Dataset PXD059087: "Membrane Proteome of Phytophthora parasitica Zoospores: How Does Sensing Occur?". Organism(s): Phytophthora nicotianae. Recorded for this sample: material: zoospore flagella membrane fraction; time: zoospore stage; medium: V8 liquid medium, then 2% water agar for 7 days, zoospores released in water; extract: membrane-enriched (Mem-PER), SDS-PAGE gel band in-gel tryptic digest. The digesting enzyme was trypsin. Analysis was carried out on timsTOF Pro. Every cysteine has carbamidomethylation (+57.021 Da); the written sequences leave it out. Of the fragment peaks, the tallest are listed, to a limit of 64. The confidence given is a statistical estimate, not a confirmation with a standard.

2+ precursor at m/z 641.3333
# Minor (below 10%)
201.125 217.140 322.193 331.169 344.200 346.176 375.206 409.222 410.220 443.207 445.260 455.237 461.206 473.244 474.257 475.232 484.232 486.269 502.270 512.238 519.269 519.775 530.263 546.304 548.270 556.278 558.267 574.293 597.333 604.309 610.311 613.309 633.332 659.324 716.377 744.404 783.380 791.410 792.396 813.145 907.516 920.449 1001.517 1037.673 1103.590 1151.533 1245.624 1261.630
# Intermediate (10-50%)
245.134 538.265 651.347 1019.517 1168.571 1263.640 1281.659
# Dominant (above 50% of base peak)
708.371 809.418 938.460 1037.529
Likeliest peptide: LMVETGLESFR (prob. 99%)
Formula: C56H92N14O18S; Calculated mass: 1280.6435 Da; Mass error: +6.7 ppm; Intensity explained: 88%; Backbone bonds with an ion: 9 of 10; Observed mass: 1280.652 Da
Ion assignments: a2 (217.140) | b2 (245.134) | y2 (322.193) | b3 (344.200) | y6-NH3++ (346.176) | y3 (409.222) | b4-H2O (455.237) | internal-MVET (461.206) | b4 (473.244) | y9++ (519.269) | y4 (538.265) | b5-H2O (556.278) | b5 (574.293) | b6-H2O (613.309) | y5-H2O (633.332) | y5 (651.347) | y6 (708.371) | b7 (744.404) | y7-H2O (791.410) | y7-NH3 (792.396) | y7 (809.418) | y8-H2O (920.449) | y8 (938.460) | y9-H2O (1019.517) | y9 (1037.529) | y10-NH3 (1151.533) | y10 (1168.571) | precursor (1281.659)